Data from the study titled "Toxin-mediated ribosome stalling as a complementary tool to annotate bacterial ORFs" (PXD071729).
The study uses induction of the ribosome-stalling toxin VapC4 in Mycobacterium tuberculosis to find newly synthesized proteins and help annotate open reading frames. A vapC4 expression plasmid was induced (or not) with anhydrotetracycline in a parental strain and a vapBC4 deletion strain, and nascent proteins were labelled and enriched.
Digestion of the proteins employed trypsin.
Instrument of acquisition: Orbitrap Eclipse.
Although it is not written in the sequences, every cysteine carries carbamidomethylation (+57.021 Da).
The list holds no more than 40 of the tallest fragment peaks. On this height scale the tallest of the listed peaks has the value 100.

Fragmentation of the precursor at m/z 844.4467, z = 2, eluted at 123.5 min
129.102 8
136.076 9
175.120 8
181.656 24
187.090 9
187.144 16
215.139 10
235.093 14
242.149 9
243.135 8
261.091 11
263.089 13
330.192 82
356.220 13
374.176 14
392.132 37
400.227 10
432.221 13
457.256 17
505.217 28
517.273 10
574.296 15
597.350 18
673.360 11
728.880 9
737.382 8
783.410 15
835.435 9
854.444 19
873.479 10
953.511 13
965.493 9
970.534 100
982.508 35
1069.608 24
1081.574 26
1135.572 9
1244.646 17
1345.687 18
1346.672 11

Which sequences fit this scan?
TLQTYVQAADHALTR
Conf.: confident
Runners-up: none

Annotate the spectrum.
- 175.120: y1 +R
- 597.350: y5
- 783.410: y7 +AD
- 854.444: y8 +A
- 982.508: y9 +Q
- 1081.574: y10 +V
- 1244.646: y11 +Y
- 1345.687: y12 +T
- 737.382: y13²⁺ +Q
- 215.139: b2 +TL
- 965.493: y9-NH3
- 187.144: a2
- 835.435: precursor-H2O²⁺
- 136.076: immonium Y
Probable second peptide in the scan: MMEILVPSIVAANGNK [z=2] - b2 263.089, b3 392.132, y4 432.221, b4 505.217, y6 574.296, y7 673.360, y9 873.479, y10 970.534, y11 1069.608